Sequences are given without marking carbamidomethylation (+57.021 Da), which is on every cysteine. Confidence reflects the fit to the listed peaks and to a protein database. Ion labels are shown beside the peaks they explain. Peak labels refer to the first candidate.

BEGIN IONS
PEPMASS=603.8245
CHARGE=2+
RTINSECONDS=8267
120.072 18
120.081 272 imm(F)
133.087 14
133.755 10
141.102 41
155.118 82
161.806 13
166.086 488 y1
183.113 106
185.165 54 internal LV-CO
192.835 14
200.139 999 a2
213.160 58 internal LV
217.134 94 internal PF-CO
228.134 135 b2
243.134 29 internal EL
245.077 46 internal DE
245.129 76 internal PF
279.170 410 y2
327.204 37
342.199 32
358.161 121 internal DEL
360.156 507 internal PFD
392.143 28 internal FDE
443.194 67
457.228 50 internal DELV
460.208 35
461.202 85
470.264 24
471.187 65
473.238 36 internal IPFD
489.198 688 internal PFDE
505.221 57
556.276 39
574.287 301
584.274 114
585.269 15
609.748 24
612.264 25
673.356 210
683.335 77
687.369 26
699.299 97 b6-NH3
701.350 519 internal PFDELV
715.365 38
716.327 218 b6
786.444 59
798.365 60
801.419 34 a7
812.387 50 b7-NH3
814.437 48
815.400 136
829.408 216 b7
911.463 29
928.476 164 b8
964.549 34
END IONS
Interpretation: NIPFDELVLF - 99%
Modifications: none; Elemental formula: C59H87N11O16; Theoretical neutral mass: 1205.6332 Da; Matched intensity: 74%; Cleavages seen: 5 of 9; Measured neutral mass: 1205.634 Da; Termini: one end was not made by the enzyme; Residues the ladder does not order: N1-I2, P3-E6

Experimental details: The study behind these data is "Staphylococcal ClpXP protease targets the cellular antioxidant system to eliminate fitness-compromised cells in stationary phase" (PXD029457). Sample from Staphylococcus aureus. Proteins were subjected to digestion with trypsin. Instrument: Orbitrap Fusion Lumos.